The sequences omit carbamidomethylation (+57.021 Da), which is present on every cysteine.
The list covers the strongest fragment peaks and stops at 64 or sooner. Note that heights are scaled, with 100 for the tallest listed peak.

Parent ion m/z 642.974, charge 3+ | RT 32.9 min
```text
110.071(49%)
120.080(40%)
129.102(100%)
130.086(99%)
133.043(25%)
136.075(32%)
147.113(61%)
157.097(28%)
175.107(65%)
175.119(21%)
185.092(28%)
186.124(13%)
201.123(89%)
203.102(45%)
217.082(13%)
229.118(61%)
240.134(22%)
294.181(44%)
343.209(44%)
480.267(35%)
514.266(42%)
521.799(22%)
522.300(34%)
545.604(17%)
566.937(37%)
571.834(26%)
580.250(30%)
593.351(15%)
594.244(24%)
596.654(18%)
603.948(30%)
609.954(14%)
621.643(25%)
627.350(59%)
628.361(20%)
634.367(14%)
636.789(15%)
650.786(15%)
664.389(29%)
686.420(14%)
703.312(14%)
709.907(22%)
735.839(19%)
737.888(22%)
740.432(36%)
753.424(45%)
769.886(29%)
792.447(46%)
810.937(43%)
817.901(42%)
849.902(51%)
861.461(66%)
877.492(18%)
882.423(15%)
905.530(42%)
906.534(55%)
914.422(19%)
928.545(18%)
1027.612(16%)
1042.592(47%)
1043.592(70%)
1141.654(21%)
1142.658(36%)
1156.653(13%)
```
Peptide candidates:
#1 VECGKEAM[+15.9949]EHILGYFK | high
Calculated mass: 1925.9016 Da
Intensity explained: 49%
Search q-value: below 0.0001
Order not shown by the fragments: G4-E6, A7-E9
Peak annotations:
y1: 147.11
y2: 294.18
y4: 514.27
y5: 627.35
y6: 740.43
y7: 877.49
y13^2+: 769.89
y14^2+: 849.90
y14^3+: 566.94
y15^2+: 914.42
y15^3+: 609.95
b2: 229.12
b6: 703.31
b10^2+: 594.24
b11^2+: 650.79
b13^2+: 735.84
y1-H2O: 129.10
y1-NH3: 130.09
y13-CH4SO^2+: 737.89
y14-CH4SO^2+: 817.90
y15-CH4SO^2+: 882.42
a2: 201.12
precursor-CH4SO^3+: 621.64
immonium H: 110.07
immonium F: 120.08
immonium C(cam): 133.04
immonium Y: 136.08
Probable co-eluting peptide: TTTDSYIVHLQAIHPAR, 3+, precursor 641.67. Ions: y1 175.12, b2 203.10, y3 343.21, y4 480.27, y5 593.35, y6 664.39, y7 792.45, y8 905.53, y9 1042.59, y10 1141.65

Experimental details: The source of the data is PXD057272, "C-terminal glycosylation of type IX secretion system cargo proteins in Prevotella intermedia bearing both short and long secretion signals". The sample derives from Prevotella intermedia ATCC 25611 = DSM 20706. Sample details: strain: ATCC 25611; medium: brain-heart infusion and tryptic soy broth with hemin, vitamin K and cysteine; time: 24 h growth. Digestion: trypsin. Spectrometer: Orbitrap Fusion Lumos.